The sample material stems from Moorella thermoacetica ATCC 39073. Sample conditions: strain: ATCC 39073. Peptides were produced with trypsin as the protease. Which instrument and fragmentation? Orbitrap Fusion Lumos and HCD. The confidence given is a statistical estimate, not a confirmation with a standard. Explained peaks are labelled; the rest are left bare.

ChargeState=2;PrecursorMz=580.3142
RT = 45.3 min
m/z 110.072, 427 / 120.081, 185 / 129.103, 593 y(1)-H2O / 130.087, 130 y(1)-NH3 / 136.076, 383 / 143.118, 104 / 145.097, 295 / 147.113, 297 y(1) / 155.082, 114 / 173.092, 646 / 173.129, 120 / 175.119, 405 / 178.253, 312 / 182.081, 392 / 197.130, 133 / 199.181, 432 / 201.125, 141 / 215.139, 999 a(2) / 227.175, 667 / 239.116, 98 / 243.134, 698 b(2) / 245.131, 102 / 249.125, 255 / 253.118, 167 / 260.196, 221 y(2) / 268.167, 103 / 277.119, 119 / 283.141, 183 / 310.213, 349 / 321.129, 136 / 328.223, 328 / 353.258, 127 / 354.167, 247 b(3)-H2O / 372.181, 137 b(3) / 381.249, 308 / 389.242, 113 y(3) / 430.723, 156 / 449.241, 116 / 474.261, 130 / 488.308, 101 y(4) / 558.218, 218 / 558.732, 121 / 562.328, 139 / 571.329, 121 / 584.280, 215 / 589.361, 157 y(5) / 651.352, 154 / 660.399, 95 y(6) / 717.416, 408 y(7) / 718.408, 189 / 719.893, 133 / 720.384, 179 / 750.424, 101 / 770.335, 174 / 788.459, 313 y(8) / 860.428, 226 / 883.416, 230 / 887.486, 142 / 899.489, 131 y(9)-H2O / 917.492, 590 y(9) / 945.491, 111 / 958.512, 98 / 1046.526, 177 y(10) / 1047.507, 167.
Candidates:
1. LEEAGATVEIK	99%
Monoisotopic mass: 1158.6132 Da
Error: +0.5 ppm
Explained intensity: 35%
Bonds covered: 10 of 10
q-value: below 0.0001
Order taken from the database: none